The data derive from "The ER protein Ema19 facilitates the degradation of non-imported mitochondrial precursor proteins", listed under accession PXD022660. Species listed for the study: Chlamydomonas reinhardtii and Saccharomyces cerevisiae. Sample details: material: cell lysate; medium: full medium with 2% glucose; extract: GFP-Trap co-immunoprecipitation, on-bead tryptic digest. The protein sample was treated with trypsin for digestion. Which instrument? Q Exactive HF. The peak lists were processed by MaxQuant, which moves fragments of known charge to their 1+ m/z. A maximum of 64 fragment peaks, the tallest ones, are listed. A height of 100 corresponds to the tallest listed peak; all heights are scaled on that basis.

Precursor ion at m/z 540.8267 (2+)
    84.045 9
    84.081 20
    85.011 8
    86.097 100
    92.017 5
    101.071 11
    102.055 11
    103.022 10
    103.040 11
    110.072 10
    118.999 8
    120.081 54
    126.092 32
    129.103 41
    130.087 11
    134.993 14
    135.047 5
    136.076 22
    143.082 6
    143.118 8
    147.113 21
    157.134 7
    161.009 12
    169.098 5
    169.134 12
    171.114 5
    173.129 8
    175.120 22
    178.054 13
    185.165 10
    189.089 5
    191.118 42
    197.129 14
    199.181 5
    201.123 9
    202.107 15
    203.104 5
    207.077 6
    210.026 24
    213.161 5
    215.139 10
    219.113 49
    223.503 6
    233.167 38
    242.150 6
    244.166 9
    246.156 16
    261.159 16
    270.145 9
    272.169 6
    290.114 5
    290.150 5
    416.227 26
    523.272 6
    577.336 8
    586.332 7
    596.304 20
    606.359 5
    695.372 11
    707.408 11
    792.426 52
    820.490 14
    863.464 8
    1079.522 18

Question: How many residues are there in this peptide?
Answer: Peptide length = 9 residues.

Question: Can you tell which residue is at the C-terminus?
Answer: Lysine, K.

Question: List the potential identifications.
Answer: FIITSKFPK, 0.99

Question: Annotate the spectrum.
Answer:
| m/z | ion |
|---|---|
| 86.097 | imm. L/I |
| 120.081 | imm. F |
| 129.103 | y1-H2O |
| 233.167 | a2 |
| 147.113 | y1 |
| 84.081 | imm. K-NH3 |
| 261.159 | b2 |
| 820.490 | y7 |
| 707.408 | y6 |
| 130.087 | y1-NH3 |
| 244.166 | y2 |
| 606.359 | y5 |

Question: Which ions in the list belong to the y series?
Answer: y1, y2, y5, y6 and y7.

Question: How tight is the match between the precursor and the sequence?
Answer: Compared with the calculated m/z (540.8262), the error amounts to +0.9 ppm.

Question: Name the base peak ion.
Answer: Peak m/z 86.097 -> imm. L/I: the immonium ion of leucine or isoleucine.

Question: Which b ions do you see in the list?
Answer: b2.